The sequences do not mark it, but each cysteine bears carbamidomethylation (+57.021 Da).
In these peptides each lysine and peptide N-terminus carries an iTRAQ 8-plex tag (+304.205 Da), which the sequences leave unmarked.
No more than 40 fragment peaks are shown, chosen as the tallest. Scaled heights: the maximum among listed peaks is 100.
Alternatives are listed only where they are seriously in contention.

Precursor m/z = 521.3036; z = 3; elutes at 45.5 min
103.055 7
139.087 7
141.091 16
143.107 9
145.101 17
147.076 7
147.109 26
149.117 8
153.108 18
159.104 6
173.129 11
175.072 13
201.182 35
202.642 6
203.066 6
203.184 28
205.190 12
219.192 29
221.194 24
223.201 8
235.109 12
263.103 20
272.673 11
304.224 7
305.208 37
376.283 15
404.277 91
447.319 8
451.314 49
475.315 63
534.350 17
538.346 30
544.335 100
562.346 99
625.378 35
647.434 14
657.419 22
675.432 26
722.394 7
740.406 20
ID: VASLFDSSK
Match confidence: high
Modifications: only the fixed ones | Molecular formula: C56[13C]14H116N16[15N]2O21 | Calculated monoisotopic mass: 1560.8973 Da | Mass error: -5.3 ppm | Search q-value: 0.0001 | Species: Capra hircus | Precursor neutral mass: 1560.889 Da
What each peak is:
int SS-CO: 147.076
int SS: 175.072
int DS: 203.066
int FD: 263.103
cleaved tag: 305.208
a1: 376.283
b1: 404.277
a2: 447.319
y1: 451.314
b2: 475.315
a3: 534.350
y2: 538.346
b3-H2O: 544.335
b3: 562.346
y3: 625.378
a4: 647.434
b4-H2O: 657.419
b4: 675.432
y4-H2O: 722.394
y4: 740.406

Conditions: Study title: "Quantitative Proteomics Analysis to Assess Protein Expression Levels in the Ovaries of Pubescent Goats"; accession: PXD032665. The sample analysed here came from Capra hircus. The sample: strain: Anhui white goat; material: ovary; itraq mix: prepubertal and pubertal ovaries. Proteolytic enzyme: trypsin. The mass spectrometer was Q Exactive HF.